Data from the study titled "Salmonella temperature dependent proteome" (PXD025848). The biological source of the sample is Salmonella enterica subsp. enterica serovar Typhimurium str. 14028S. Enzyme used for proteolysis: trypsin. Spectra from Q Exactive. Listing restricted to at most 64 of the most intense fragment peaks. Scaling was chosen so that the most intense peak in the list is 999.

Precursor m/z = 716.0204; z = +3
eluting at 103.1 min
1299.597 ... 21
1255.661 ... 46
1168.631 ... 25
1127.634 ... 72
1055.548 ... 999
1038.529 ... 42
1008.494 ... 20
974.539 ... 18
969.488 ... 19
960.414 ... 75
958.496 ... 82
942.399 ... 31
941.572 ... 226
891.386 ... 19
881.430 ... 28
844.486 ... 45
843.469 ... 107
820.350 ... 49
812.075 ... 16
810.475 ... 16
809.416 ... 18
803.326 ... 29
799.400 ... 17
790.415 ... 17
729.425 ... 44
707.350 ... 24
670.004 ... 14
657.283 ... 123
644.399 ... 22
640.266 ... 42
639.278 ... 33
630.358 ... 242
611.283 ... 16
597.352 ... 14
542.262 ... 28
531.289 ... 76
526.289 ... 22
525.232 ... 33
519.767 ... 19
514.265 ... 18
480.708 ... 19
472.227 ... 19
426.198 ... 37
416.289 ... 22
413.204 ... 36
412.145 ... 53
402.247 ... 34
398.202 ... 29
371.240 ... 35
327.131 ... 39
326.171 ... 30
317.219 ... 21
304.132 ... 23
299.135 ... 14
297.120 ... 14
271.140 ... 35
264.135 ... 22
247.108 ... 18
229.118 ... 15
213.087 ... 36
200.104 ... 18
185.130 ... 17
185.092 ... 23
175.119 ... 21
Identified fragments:
| m/z | ion |
|---|---|
| 1055.548 | y9+ |
| 630.358 | y5+ |
| 657.283 | b6+ |
| 843.469 | y7+ |
| 958.496 | y8+ |
| 531.289 | y4+ |
| 960.414 | b9-H2O+ |
| 412.145 | b4-NH3+ |
| 820.350 | b7+ |
| 1255.661 | y11+ |
| 729.425 | y6+ |
| 1038.529 | y9-NH3+ |
| 327.131 | internal PDN |
| 426.198 | internal PDNV |
| 213.087 | internal PD |
| 413.204 | internal SLPD |
| 402.247 | y3+ |
| 639.278 | b6-H2O+ |
| 525.232 | b5-NH3+ |
| 326.171 | internal LPD |
| 803.326 | b7-NH3+ |
| 542.262 | b5+ |
| 1168.631 | y10+ |
| 185.092 | internal PD-CO |
| 175.119 | y1+ |
| 891.386 | b8+ |
| 519.767 | y9-NH3++ |
| 200.104 | b2+ |
| 514.265 | y4-NH3+ |
| 229.118 | internal DL |
| 297.120 | b3-NH3+ |
Likeliest peptide: QANDLDYASLPDNVVEQVR (near certain, 99%)
Elemental formula: C91H144N26O34; Theoretical neutral mass: 2145.0338 Da; Mass error: +2.6 ppm; Share of listed intensity explained: 71%; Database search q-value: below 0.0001; Residues whose order the peaks leave open: Q1-A2, N3-L5, Q17-V18